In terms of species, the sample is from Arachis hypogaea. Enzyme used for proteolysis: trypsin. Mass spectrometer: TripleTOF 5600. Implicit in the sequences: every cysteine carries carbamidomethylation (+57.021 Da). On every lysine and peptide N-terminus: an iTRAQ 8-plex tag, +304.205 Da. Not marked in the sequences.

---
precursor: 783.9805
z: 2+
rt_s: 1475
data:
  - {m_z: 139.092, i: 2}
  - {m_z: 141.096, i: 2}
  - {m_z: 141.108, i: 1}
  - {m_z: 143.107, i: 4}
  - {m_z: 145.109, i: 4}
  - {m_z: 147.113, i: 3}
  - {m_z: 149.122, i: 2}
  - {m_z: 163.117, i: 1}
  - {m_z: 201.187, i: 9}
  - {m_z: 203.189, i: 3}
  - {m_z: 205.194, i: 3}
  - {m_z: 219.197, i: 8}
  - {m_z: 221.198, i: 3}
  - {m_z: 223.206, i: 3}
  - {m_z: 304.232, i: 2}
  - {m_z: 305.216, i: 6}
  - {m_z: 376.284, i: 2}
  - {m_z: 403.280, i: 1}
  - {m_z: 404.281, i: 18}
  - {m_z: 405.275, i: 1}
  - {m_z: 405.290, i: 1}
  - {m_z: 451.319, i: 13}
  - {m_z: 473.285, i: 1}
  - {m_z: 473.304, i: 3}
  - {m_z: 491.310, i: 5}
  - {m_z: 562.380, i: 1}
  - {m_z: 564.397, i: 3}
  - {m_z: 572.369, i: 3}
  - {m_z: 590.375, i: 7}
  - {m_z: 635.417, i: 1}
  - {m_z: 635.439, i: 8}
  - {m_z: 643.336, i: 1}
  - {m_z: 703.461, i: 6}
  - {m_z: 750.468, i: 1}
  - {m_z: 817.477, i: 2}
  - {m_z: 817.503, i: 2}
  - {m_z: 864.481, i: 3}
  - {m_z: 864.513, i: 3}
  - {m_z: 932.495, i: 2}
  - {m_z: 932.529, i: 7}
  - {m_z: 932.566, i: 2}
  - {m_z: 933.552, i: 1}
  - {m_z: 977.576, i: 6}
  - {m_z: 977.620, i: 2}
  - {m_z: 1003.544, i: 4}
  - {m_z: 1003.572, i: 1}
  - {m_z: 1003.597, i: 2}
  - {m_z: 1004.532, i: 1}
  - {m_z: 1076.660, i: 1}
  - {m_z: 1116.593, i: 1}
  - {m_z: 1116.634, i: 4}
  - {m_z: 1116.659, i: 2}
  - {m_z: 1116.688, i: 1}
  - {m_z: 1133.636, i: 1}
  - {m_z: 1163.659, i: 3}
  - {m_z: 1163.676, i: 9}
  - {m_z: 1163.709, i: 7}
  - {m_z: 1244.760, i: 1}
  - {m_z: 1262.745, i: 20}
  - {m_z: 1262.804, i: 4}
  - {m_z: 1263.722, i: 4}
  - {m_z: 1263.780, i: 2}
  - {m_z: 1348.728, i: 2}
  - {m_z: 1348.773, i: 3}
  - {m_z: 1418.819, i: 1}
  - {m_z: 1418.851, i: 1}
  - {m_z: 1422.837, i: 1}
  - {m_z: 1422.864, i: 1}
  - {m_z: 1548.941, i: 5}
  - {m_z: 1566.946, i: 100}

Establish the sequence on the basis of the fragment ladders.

Precursor m/z 783.9805 at 2+ works out to 1565.946 Da neutral mass.

We read the y series from the C-terminus, starting from water plus a proton (19.018):
y1 451.319: +432.301 = K(+304.21)
y2 564.397: +113.078 = L/I
y3 635.439: +71.042 = A
y4 750.468: +115.029 = D
y5 864.513: +114.045 = N
y7 1076.660: +212.147 = possibly L/I + V
y8 1163.709: +87.049 = S
Whole peptide (MH+) minus the last y ion: 403.24 = V with the terminal +304.21

The b series is read from the N-terminus and starts from a proton (1.007):
b1 404.281: +403.274 = V with the terminal +304.21
b2 491.310: +87.029 = S
b3 590.375: +99.065 = V
b4 703.461: +113.086 = L/I
b5 817.503: +114.042 = N
b6 932.529: +115.026 = D
b7 1003.572: +71.043 = A
b8 1116.659: +113.087 = L/I
MH+ minus water minus the last b ion: 432.28 = K(+304.21)

The matching sequence is VSVLNDALK, which has a calculated mass of 1565.960 Da. The masses do not tell L from I, so that choice is not read from the ladders.

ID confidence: 99%
What each peak is: a1 (376.284); b1 (404.281); y1 (451.319); b2-18 (473.304); b2 (491.310); a3 (562.380); y2 (564.397); b3-18 (572.369); b3 (590.375); y3 (635.439); b4 (703.461); y4 (750.468); b5 (817.503); y5 (864.513); b6 (932.529); y6 (977.576); b7 (1003.572); y7 (1076.660); b8 (1116.659); y8 (1163.709)